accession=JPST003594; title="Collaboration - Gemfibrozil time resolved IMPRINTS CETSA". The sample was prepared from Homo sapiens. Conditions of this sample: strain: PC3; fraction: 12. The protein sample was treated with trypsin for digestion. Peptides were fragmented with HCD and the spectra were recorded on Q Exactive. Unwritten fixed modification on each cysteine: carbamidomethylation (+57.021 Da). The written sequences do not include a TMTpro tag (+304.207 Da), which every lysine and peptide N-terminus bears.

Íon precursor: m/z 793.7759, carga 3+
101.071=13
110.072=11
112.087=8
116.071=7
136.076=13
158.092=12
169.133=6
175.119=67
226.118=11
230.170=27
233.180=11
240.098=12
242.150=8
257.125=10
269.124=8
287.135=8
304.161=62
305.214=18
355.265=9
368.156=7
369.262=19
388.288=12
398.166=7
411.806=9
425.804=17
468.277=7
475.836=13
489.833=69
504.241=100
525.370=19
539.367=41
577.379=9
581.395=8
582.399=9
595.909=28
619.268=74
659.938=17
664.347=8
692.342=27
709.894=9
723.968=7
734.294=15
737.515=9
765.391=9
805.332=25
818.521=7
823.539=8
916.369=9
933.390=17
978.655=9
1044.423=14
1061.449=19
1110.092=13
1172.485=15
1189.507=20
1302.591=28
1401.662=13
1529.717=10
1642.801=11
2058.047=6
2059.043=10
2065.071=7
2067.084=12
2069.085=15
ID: KIQVLQQQADDAEER (confident)
Mods: only the fixed ones
Elemental formula: C89[13C]14H173N25[15N]4O34
Error: +0.3 ppm
Intensity explained: 69%
Bonds covered: 13 of 14
Order not shown by the fragments: A12-E13
Ion assignments:
101.071=13 "imm(Q)"
110.072=11 "?"
112.087=8 "imm(R-NH3)"
116.071=7 "?"
136.076=13 "?"
158.092=12 "y1-NH3"
169.133=6 "?"
175.119=67 "y1"
226.118=11 "?"
230.170=27 "?"
233.180=11 "?"
240.098=12 "?"
242.150=8 "IQ internal"
257.125=10 "QQ internal"
269.124=8 "?"
287.135=8 "y2-NH3"
304.161=62 "y2"
305.214=18 "whole tag"
355.265=9 "?"
368.156=7 "?"
369.262=19 "b1++"
388.288=12 "?"
398.166=7 "?"
411.806=9 "?"
425.804=17 "b2++"
468.277=7 "?"
475.836=13 "?"
489.833=69 "b3++"
504.241=100 "y4"
525.370=19 "?"
539.367=41 "b4++"
577.379=9 "?"
581.395=8 "?"
582.399=9 "?"
595.909=28 "b5++"
619.268=74 "y5"
659.938=17 "b6++"
664.347=8 "?"
692.342=27 "?"
709.894=9 "?"
723.968=7 "b7++"
734.294=15 "y6"
737.515=9 "b1"
765.391=9 "?"
805.332=25 "y7"
818.521=7 "?"
823.539=8 "?"
916.369=9 "y8-NH3"
933.390=17 "y8"
978.655=9 "b3"
1044.423=14 "y9-NH3"
1061.449=19 "y9"
1110.092=13 "?"
1172.485=15 "y10-NH3"
1189.507=20 "y10"
1302.591=28 "y11"
1401.662=13 "y12"
1529.717=10 "y13"
1642.801=11 "y14"
2058.047=6 "?"
2059.043=10 "?"
2065.071=7 "?"
2067.084=12 "?"
2069.085=15 "?"